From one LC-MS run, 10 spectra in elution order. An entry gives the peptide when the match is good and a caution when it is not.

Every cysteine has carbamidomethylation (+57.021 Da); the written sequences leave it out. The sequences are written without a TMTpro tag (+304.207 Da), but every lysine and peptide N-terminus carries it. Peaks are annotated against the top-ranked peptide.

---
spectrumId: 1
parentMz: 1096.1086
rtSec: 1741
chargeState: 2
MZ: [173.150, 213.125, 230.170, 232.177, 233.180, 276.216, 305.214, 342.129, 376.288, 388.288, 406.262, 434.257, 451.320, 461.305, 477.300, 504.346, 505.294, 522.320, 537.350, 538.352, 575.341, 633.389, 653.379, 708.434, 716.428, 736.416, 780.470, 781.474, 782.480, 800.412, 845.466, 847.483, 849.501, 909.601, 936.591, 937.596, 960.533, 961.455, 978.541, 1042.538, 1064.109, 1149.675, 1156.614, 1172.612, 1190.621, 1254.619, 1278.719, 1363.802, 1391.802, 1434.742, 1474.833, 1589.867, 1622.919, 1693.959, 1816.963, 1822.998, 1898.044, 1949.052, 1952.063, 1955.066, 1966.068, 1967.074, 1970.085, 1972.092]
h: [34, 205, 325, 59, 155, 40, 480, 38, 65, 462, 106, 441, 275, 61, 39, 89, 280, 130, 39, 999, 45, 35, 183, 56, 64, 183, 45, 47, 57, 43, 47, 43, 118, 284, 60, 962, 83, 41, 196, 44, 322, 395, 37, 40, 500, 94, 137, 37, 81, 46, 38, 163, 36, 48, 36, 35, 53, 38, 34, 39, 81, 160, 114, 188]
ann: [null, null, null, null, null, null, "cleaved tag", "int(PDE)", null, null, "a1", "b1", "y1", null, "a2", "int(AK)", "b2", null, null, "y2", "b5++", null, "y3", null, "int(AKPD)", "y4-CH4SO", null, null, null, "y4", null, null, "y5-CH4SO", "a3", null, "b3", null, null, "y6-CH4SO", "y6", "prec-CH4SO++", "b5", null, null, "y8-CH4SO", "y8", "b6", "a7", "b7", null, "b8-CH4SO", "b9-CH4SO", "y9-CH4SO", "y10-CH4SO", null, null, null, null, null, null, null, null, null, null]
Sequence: EAKPDELM(ox)DSK
Chance of being right: 99%
Cleavages seen: 9 of 10 | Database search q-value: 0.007 | Order not fixed by the main ion series: P4-D5

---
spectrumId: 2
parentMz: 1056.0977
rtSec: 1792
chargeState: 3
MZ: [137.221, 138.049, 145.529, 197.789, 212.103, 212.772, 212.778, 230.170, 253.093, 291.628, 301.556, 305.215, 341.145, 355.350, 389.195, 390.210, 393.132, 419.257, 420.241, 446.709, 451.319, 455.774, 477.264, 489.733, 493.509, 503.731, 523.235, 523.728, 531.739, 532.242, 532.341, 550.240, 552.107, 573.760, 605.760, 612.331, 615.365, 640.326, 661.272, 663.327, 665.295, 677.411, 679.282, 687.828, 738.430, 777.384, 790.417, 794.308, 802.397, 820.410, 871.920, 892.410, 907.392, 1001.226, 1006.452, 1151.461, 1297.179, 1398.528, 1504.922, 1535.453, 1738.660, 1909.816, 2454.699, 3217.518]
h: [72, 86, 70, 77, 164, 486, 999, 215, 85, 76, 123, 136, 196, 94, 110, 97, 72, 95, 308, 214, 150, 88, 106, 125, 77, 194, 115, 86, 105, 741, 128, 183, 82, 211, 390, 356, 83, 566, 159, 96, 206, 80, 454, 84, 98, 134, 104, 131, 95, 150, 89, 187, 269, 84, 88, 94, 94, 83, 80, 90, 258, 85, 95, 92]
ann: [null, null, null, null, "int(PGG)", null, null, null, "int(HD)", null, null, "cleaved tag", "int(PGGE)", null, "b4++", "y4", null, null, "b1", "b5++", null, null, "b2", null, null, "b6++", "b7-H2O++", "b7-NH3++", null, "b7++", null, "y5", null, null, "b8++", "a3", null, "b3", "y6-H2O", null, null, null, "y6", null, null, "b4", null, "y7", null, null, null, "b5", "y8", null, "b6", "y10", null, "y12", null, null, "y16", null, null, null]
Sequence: DGYHDNGM(ox)FAPGGESCEDIDECGTGR
Chance of being right: 99%
Cleavages seen: 16 of 25 | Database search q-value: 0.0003 | Order not fixed by the main ion series: F9-A10, P11-E14, S15-C16, E17-D18, G23-R26

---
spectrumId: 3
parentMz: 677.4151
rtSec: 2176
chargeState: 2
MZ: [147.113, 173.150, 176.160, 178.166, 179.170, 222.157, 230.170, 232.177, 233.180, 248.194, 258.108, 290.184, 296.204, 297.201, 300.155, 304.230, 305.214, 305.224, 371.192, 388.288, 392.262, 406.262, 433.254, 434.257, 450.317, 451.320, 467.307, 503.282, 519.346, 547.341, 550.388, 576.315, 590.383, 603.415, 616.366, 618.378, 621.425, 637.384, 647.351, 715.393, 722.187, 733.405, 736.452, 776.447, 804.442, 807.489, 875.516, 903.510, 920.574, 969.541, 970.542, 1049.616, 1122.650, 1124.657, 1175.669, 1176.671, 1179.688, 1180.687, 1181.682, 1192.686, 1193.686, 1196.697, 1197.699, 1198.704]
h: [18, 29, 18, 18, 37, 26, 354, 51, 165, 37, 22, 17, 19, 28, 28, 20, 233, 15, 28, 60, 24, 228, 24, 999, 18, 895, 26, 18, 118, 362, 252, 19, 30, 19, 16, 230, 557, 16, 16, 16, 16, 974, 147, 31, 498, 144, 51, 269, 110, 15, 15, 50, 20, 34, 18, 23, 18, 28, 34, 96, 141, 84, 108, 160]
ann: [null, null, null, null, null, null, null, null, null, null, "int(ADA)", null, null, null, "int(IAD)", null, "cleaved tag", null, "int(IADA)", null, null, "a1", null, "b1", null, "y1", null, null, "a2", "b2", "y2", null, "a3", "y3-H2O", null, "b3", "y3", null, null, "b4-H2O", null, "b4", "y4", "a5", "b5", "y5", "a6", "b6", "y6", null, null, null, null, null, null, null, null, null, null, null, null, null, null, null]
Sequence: EIADAVK
Chance of being right: 98%
Cleavages seen: 6 of 6 | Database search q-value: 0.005 | Order not fixed by the main ion series: none

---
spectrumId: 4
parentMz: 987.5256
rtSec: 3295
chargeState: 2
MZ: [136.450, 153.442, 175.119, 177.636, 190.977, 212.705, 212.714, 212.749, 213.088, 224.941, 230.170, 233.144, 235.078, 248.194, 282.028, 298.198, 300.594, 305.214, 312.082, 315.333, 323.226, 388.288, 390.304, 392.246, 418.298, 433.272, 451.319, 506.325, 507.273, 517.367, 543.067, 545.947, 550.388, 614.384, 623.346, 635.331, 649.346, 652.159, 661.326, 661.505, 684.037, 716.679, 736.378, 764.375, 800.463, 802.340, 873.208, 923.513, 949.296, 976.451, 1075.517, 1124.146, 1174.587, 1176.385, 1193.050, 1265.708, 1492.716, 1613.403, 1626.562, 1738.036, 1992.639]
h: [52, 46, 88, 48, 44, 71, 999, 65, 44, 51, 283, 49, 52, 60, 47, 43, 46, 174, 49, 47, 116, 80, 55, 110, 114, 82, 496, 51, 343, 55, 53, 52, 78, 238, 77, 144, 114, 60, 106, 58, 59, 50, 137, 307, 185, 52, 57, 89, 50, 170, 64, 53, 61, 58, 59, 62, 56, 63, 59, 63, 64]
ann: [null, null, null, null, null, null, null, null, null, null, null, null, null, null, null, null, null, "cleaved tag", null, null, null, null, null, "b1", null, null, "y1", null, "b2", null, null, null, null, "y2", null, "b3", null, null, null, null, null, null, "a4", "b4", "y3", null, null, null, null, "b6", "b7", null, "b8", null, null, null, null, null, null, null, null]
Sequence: SDQEPDVVWYK
Chance of being right: 99%
Cleavages seen: 9 of 10 | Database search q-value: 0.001 | Order not fixed by the main ion series: P5-D6

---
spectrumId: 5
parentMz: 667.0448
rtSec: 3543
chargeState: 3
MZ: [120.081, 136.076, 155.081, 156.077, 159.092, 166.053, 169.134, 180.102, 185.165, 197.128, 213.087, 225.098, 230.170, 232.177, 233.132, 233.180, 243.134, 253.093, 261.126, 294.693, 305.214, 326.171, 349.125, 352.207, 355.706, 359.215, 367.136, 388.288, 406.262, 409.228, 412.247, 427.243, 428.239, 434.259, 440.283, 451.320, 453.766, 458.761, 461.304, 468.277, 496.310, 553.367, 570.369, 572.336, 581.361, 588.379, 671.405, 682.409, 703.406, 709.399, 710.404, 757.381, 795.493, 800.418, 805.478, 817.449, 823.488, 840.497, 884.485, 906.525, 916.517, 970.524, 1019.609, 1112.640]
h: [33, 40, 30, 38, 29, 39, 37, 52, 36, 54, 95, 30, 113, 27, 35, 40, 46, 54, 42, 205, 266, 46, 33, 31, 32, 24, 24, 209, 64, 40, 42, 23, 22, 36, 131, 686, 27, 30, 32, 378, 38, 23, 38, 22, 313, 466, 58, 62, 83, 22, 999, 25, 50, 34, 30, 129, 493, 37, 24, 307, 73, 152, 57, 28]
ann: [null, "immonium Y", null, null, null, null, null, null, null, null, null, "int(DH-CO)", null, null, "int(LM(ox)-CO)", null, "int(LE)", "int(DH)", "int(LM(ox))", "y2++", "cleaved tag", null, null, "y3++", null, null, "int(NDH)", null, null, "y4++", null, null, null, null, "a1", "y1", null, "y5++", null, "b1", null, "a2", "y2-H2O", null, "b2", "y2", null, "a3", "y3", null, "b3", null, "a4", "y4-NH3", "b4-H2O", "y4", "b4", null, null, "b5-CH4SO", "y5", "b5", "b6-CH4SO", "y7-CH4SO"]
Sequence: YLELM(ox)IVNDHK
Chance of being right: 99%
Cleavages seen: 10 of 10 | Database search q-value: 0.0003 | Order not fixed by the main ion series: none

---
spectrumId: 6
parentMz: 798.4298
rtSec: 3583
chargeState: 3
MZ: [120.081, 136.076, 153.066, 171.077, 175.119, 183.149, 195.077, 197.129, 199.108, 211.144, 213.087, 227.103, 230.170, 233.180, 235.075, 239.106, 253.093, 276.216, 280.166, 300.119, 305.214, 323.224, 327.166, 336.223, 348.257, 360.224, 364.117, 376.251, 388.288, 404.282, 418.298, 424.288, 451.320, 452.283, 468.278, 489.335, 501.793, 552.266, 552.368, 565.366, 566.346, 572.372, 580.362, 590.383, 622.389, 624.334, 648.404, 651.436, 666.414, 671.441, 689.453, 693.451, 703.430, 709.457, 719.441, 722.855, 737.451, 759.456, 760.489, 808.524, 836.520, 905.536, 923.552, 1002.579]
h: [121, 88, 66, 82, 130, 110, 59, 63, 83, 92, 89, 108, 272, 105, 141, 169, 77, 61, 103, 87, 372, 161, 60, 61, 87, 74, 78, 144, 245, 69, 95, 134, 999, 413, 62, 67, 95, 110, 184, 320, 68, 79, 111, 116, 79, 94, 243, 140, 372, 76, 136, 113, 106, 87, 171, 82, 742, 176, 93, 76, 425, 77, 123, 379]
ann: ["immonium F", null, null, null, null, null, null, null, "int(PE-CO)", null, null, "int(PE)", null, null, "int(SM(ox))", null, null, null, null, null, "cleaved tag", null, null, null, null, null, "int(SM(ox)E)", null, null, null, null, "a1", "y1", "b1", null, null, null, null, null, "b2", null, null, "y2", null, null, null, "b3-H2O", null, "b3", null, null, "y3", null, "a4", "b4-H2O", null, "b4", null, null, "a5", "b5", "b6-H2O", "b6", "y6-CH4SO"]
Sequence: FLTAVSM(ox)EQPEM(ox)LEK
Chance of being right: 90%
Cleavages seen: 9 of 14 | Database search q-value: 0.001 | Order not fixed by the main ion series: M7-M12

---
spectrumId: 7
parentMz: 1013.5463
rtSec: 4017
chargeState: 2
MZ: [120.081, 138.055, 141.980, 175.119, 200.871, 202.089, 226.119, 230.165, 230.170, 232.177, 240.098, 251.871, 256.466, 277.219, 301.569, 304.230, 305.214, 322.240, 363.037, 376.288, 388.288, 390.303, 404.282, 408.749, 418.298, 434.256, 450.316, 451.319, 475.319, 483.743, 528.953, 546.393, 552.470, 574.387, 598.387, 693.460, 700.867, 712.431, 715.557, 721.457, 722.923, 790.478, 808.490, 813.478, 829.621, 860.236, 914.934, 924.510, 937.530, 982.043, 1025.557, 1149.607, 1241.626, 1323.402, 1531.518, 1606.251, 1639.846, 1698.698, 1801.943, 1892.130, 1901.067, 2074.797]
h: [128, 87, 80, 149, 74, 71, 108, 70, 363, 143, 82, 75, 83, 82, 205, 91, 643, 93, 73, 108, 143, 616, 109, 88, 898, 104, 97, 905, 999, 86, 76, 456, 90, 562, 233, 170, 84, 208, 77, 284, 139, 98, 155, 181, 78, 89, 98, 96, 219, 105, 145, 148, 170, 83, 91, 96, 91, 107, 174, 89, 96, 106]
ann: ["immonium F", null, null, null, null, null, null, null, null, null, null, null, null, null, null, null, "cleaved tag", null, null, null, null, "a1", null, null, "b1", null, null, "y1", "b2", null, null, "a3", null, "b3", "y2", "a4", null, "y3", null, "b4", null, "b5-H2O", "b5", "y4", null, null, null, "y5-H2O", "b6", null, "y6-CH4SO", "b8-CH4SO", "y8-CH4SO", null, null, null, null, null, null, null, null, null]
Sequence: LGVFSEM(ox)ETNFK
Chance of being right: 99%
Cleavages seen: 10 of 11 | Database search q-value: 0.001 | Order not fixed by the main ion series: M7-E8

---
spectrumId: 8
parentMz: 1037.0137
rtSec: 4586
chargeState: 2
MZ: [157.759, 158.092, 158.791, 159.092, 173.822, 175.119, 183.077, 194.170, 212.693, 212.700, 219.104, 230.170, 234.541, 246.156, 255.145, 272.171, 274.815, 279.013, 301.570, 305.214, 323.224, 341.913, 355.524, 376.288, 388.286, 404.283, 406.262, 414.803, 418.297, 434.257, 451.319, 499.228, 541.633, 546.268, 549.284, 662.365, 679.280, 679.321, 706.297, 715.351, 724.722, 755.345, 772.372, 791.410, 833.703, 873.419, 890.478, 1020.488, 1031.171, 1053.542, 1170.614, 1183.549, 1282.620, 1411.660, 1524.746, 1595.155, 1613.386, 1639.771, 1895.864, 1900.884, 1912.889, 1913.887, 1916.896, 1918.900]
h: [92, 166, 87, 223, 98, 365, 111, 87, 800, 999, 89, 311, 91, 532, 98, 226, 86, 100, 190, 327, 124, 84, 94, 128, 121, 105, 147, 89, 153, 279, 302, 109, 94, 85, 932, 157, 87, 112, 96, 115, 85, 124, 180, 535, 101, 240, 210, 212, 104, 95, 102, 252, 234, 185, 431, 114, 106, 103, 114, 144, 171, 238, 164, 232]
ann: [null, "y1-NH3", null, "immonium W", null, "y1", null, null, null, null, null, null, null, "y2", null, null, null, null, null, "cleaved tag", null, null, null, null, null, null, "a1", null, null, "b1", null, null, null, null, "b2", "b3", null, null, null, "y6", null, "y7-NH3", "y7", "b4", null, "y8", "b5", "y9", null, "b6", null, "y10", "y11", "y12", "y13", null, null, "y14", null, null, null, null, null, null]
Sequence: EDIEVYFTGPGWEAR
Chance of being right: 99%
Cleavages seen: 11 of 14 | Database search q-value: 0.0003 | Order not fixed by the main ion series: P10-E13

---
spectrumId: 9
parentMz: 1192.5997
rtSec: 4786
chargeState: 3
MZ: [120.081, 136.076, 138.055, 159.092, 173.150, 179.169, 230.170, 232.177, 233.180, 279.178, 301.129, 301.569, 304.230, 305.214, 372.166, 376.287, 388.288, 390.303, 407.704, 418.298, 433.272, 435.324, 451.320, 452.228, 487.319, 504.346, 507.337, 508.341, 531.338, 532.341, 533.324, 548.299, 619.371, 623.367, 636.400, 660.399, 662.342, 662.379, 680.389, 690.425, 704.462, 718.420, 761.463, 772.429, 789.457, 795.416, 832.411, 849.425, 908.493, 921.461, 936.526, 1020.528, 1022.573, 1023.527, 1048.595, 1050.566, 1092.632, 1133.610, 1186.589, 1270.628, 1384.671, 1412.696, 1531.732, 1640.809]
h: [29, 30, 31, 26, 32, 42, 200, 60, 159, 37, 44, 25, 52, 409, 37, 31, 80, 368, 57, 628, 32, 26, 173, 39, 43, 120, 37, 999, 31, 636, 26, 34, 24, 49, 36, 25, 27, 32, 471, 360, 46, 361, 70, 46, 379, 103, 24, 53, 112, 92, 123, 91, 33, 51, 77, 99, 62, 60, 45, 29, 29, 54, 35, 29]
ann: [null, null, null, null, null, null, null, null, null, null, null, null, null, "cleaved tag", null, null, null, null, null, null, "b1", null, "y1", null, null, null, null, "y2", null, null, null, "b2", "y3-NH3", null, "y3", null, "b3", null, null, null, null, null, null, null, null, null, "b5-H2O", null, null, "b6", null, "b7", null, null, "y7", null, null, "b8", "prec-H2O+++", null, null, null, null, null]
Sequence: QDNTSAVLLELM(ox)EDTDM(ox)SVVPSEVQGK
Chance of being right: 90%
Cleavages seen: 10 of 26 | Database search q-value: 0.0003 | Order not fixed by the main ion series: T4-A6, L9-V20, P21-V24
Another precursor seems to contribute: LNWAFNM(ox)YDLDGDGK, charge 2, m/z 1192.10; its peaks: 532.34 b2 | 623.37 y3 | 680.39 y4 | 718.42 b3 | 789.46 b4 | 795.42 y5 | 936.53 b5 | 1023.53 y7 | 1050.57 b6

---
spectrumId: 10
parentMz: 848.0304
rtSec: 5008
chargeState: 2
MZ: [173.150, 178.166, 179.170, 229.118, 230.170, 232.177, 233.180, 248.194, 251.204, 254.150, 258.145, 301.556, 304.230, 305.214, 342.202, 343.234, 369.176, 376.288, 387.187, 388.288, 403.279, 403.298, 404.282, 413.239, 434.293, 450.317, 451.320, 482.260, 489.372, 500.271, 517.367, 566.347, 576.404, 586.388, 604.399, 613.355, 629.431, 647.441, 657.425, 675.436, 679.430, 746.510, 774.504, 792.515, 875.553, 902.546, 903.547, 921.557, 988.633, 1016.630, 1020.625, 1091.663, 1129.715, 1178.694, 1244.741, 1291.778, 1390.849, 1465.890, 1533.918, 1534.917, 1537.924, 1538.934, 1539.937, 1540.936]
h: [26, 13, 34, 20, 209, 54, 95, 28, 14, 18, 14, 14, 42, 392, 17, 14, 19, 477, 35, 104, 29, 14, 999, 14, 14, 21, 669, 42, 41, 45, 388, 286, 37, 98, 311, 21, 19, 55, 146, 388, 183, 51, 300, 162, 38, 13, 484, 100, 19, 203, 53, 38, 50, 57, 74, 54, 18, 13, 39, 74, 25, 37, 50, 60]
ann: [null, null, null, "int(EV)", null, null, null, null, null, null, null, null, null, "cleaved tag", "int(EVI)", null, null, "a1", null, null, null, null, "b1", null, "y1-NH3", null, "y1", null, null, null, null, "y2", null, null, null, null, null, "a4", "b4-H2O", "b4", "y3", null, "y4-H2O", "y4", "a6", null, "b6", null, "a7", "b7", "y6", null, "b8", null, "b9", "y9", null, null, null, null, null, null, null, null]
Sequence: VAVTEVILDK
Chance of being right: 50%
Competing matches: VAVTVEIDLK, probability 20%; another sequence or form, probability 30%

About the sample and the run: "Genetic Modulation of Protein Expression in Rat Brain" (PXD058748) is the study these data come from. Organism: Rattus norvegicus. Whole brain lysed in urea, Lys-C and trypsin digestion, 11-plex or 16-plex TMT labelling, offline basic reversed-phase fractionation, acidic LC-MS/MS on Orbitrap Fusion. Recorded for this sample: material: whole brain. Enzyme used for proteolysis: trypsin. Fragmentation was carried out by HCD, with Orbitrap Fusion as the instrument.